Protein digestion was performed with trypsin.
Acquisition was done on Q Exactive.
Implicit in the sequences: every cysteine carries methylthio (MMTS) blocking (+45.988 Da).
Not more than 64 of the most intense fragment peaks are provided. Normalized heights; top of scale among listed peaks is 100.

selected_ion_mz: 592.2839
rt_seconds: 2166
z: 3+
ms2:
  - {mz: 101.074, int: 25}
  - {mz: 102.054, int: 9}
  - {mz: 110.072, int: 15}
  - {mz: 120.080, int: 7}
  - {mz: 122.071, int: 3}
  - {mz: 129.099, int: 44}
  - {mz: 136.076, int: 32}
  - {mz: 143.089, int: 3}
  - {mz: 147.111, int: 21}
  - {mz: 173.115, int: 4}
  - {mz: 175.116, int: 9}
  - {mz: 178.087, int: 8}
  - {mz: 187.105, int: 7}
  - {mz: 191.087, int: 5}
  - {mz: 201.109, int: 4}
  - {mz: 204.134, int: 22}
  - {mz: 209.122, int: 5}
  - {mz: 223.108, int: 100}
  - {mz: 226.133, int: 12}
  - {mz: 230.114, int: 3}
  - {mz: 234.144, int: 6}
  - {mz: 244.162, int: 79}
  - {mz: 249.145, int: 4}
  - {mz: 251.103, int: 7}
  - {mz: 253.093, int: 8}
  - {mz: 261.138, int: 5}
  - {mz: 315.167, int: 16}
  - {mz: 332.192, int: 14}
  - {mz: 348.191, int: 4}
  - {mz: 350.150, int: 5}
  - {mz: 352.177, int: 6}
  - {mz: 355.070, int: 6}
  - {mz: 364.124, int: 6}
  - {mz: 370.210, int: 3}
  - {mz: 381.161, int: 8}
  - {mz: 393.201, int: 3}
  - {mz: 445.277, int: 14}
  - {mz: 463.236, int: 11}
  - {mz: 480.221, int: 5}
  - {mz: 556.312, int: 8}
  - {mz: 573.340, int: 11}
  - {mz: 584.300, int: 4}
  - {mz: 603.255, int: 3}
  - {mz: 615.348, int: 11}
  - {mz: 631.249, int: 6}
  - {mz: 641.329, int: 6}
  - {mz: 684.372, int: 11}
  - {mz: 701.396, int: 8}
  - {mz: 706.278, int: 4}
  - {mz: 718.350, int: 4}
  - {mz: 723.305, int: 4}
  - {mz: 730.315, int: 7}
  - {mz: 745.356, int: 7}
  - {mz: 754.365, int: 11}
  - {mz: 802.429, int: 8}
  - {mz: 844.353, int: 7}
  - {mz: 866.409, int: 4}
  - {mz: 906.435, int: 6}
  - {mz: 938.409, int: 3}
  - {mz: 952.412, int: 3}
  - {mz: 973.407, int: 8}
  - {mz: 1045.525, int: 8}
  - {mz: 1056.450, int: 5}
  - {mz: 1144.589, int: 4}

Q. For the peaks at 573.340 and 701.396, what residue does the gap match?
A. Observed difference: 128.056. Matching residue: glutamine (Q). Residue mass: 128.059.

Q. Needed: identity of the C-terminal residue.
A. Lysine (K).

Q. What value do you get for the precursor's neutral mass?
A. That works out to 1773.830 Da: (m/z − 1.00728) × 3.

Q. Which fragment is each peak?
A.
  147.111 y1 +K
  204.134 y2 +G
  332.192 y3 +Q
  445.277 y4 +L
  573.340 y5 +Q
  701.396 y6 +Q
  802.429 y7 +T
  1045.525 y9 +NE
  1144.589 y10 +V
  641.329 y11++ +H
  251.103 b2 +SY
  631.249 b5 +QDH
  730.315 b6 +V
  844.353 b7 +N
  973.407 b8 +E
  187.105 y2-NH3
  315.167 y3-NH3
  556.312 y5-NH3
  684.372 y6-NH3
  754.365 y13-NH3++
  1056.450 b9-H2O
  223.108 a2
  603.255 a5
  230.114 int TQ
  253.093 int DH
  370.210 int QQL
  480.221 int QDHV
  102.054 imm(E)
  110.072 imm(H)
  136.076 imm(Y)

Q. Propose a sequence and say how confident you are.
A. SYQDHVNETQQLQGK
Conf.: firm

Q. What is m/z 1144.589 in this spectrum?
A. At m/z 1144.589 the ion is y10, which denotes the last 10 residues (VNETQQLQGK), charge 1+.